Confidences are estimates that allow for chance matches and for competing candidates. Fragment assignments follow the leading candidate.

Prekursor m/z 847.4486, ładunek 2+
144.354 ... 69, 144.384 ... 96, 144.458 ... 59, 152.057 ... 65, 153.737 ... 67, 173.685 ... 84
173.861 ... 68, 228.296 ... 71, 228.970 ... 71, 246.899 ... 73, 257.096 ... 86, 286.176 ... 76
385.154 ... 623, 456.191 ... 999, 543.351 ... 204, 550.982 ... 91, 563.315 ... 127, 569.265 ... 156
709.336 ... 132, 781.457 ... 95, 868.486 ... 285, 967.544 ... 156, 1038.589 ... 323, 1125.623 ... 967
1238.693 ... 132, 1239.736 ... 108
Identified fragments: {"257.096": "b2", "385.154": "b3", "456.191": "b4", "543.351": "y5", "563.315": "y11^2+", "569.265": "b5", "709.336": "b7-H2O", "781.457": "y7", "868.486": "y8", "967.544": "y9", "1038.589": "y10", "1125.623": "y11", "1238.693": "y12"}
Top hit: C[Pyro-carbamidomethyl]LQALSAVSTHPSIVK
Reliability: 75%

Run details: The sample comes from Mus musculus. Proteolysis: trypsin. Acquisition was done on Orbitrap Fusion Lumos. Fragment peaks have been charge-reduced to 1+ wherever their charge could be determined.